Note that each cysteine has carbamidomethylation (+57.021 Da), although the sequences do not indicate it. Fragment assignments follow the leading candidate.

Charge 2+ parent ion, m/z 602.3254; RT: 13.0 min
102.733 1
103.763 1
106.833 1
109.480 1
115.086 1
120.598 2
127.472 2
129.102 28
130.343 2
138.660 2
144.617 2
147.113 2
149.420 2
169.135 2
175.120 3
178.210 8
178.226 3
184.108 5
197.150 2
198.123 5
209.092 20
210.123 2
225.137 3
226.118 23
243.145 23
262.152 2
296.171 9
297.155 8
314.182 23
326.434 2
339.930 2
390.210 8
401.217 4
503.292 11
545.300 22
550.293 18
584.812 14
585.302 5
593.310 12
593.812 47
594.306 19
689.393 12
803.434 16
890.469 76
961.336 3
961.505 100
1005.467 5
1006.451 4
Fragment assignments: {"y1": 175.120, "b2-H2O": 225.137, "b2-NH3": 226.118, "b2": 243.145, "y2": 262.152, "b3-H2O": 296.171, "b3-NH3": 297.155, "b3": 314.182, "y3": 390.210, "b4": 401.217, "y4": 503.292, "y10²⁺": 545.300, "precursor-NH3²⁺": 593.812, "precursor-NH3²⁺+i": 594.306, "y6": 689.393, "y7": 803.434, "y8": 890.469, "y9": 961.505}
Sequence: NKASNSVLQSR
Match probability: 99%
Close rivals: none in contention
Modified residues: none
Formula: C48H86N18O18
Monoisotopic mass: 1202.6367 Da
Explained intensity: 72%
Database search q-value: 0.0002
Precursor neutral mass: 1202.636 Da
Stretches of unproven order: S6-V7

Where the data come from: The sample: run type: standard; material: synthetic tryptic peptide pool. Peptides were fragmented with HCD and the spectra were recorded on Orbitrap Fusion ETD. The peptides are synthetic standards.